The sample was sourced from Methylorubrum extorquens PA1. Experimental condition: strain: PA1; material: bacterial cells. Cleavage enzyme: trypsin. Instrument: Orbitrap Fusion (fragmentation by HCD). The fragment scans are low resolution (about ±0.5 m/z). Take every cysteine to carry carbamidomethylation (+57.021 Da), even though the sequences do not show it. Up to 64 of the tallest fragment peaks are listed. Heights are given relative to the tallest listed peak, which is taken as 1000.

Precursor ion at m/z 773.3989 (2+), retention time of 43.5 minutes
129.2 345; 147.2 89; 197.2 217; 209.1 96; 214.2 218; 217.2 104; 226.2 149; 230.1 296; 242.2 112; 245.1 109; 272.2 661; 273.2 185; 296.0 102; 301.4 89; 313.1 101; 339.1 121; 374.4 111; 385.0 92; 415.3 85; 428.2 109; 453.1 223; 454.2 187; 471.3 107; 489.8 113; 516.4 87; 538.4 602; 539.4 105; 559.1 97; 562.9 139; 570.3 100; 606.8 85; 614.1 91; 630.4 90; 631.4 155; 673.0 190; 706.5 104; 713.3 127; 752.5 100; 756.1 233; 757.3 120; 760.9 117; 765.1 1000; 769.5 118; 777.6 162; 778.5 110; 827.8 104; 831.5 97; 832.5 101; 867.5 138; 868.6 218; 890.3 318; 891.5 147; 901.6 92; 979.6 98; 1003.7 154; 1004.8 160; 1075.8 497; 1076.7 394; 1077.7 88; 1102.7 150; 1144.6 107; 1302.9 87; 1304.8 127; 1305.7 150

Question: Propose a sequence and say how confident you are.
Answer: QLGGDPFAEAGEVKK, secure, 99%

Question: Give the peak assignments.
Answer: 147.2 is y(1) | 374.4 is y(3) | 631.4 is y(6) | 831.5 is y(8) | 489.8 is y(9)++ | 1075.8 is y(10) | 538.4 is y(10)++ | 1304.8 is y(13) | 242.2 is b(2) | 471.3 is b(5) | 129.2 is y(1)-H2O | 339.1 is b(4)-NH3 | 453.1 is b(5)-H2O | 214.2 is a(2) | 1076.7 is y(10) isotope